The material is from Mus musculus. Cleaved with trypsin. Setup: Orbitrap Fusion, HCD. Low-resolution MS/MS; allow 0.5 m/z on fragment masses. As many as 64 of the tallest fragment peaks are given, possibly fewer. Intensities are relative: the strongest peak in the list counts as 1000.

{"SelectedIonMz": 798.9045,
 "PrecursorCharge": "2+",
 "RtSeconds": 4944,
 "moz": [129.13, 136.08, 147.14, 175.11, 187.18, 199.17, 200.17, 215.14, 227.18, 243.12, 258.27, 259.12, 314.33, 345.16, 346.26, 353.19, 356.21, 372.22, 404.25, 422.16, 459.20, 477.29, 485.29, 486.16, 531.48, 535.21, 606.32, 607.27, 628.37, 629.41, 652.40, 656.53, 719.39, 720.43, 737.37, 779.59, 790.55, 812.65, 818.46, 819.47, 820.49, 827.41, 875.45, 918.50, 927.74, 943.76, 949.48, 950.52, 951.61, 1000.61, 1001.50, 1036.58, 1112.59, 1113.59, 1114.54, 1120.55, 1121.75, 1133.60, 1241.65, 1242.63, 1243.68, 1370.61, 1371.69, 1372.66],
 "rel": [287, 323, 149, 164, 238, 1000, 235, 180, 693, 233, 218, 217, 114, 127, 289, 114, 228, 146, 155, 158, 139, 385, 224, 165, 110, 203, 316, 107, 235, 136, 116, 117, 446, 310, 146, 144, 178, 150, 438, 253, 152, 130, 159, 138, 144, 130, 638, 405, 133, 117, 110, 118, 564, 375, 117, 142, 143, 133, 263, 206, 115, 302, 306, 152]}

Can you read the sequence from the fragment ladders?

The 2+ precursor ion, m/z 798.9045, has neutral mass 1595.794 Da.

y series, read from the C-terminus, starting from water plus a proton (19.018):
y1 147.14: +128.12 = K/Q
y3 346.26: +199.12 = possibly A + K/Q (order not shown)
y4 477.29: +131.03 = M
y5 606.32: +129.03 = E
y6 719.39: +113.07 = L/I
y7 818.46: +99.07 = V
y8 949.48: +131.02 = M
y9 1112.59: +163.11 = Y
y10 1241.65: +129.06 = E
y11 1370.61: +128.96 = E
Gap between the last y ion and the whole peptide (MH+): 226.19 = possibly E + P, or L/I + L/I (order not shown)

b series, read from the N-terminus, starting from a proton (1.007):
b2 227.18: +226.17 = possibly E + P, or L/I + L/I (order not shown)
b3 356.21: +129.03 = E
b4 485.29: +129.08 = E
b(n) 1120.55: +635.26 = a stretch that the mass alone does not identify

Sequence with mass gaps: [gap 226.17]EEYMVLEM[gap 199.12](K/Q). I and L are not distinguished.

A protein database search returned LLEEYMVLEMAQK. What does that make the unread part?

226.17: LL, 226.168 by calculation
199.12: AQ, 199.096 by calculation
Whole peptide: calculated 1595.794 Da, measured 1595.794.

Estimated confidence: 0.99
Annotation: 147.14 is y1, 346.26 is y3, 477.29 is y4, 606.32 is y5, 719.39 is y6, 818.46 is y7, 949.48 is y8, 1112.59 is y9, 1241.65 is y10, 1370.61 is y11, 227.18 is b2, 356.21 is b3, 485.29 is b4, 1120.55 is b9, 129.13 is y1-18, 459.20 is y4-18, 199.17 is a2, 136.08 is imm(Y), 607.27 is y5+i, 819.47 is y7+i, 950.52 is y8+i, 1113.59 is y9+i, 1242.63 is y10+i, 1371.69 is y11+i